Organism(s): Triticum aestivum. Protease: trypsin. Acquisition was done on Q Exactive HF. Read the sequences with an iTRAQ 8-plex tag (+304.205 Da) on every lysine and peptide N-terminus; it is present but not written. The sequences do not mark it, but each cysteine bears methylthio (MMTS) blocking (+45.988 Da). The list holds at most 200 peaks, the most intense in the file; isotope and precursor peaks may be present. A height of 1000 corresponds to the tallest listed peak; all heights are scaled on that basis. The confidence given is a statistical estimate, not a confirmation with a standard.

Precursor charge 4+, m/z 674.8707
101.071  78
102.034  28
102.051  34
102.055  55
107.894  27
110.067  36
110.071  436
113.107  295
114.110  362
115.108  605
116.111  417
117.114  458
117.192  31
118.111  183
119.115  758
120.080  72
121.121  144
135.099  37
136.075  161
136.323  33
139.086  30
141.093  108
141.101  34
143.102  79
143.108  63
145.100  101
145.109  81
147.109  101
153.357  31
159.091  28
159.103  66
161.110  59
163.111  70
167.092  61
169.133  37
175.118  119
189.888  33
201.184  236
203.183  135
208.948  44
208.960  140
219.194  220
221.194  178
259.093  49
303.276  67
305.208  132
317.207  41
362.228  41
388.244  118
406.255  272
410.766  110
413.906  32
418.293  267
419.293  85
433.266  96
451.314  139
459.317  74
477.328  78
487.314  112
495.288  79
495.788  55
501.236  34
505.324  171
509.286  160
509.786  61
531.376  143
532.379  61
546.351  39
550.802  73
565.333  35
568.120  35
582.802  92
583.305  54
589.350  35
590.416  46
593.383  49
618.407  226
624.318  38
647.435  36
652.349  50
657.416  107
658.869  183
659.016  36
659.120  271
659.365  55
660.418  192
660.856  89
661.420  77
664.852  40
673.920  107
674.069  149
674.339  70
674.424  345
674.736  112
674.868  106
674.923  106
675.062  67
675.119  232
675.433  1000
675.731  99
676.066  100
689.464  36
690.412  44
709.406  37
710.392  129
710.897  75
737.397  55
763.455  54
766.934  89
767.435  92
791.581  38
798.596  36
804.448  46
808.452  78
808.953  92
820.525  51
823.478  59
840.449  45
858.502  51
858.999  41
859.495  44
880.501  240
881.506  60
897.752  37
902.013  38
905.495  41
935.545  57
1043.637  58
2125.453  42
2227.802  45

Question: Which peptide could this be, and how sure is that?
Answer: LLEYGHM[+15.9949]LVQEQDNVKR
Confidence: almost certain

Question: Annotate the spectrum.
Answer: imm(Q) (101.071), imm(E) (102.055), imm(H) (110.071), reporter (113.107), reporter (114.110), reporter (115.108), reporter (116.111), reporter (117.114), reporter (118.111), reporter (119.115), reporter (121.121), imm(Y) (136.075), y1 (175.118), tag ion (305.208), y4^2+ (410.766), b1 (418.293), b1 iso1 (419.293), b6^2+ (509.286), b6^2+ iso1 (509.786), b2 (531.376), b2 iso1 (532.379), b7^2+ (582.802), b7^2+ iso1 (583.305), y8-NH3^2+ (652.349), parent-CH4SO^4+ (658.869), parent-CH4SO^4+ iso1 (659.120), parent-CH4SO^4+ iso2 (659.365), b3 (660.418), y8^2+ (660.856), b3 iso1 (661.420), parent^4+ (674.868), parent^4+ iso1 (675.119), y3-NH3 (689.464), y9^2+ (710.392), y9^2+ iso1 (710.897), y10^2+ (766.934), y10^2+ iso1 (767.435), y11-CH4SO^2+ (808.452), y11-CH4SO^2+ iso1 (808.953), y4 (820.525), b4 (823.478), y11^2+ (840.449), b5 (880.501), b5 iso1 (881.506), y5 (935.545)

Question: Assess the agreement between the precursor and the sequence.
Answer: Theoretical m/z 674.8717; mass error -1.5 ppm.

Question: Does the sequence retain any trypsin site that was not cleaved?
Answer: The sequence shows 1: after K16.

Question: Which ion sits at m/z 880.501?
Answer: What appears at m/z 880.501 is b5, namely the first 5 residues (LLEYG), charge 1+.

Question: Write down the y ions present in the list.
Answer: y1, y4, y5, y8, y9, y10 and y11.